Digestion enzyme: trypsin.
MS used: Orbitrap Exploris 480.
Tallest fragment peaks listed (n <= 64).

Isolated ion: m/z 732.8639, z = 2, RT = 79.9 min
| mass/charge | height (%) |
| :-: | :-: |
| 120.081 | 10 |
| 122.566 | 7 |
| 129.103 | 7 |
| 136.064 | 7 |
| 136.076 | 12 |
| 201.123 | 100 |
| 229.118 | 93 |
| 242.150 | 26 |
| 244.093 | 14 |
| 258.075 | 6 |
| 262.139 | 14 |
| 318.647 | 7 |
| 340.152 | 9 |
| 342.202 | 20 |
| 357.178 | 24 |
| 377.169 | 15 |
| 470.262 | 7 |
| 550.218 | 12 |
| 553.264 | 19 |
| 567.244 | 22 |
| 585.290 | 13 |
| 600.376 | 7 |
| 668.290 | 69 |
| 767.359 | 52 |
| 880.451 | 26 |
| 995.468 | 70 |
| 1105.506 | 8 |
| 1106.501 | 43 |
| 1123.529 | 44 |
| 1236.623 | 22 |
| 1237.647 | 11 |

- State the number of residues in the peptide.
  12 residues in total.

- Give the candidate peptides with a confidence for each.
  DLLQDIVTW(+3.99)DDK
Est. probability: 0.90

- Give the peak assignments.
  y2 262.139 | y3 377.169 | y4 567.244 | y5 668.290 | y6 767.359 | y7 880.451 | y8 995.468 | y9 1123.529 | y10 1236.623 | b2 229.118 | b3 342.202 | b4 470.262 | b5 585.290 | y1-H2O 129.103 | y4-NH3 550.218 | y9-H2O 1105.506 | y9-NH3 1106.501 | y9-H2O^2+ 553.264 | a2 201.123 | int LQ 242.150 | int QD 244.093 | int LQD 357.178

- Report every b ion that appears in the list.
  b2, b3, b4 and b5.

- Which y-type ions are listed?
  y2, y3, y4, y5, y6, y7, y8, y9 and y10.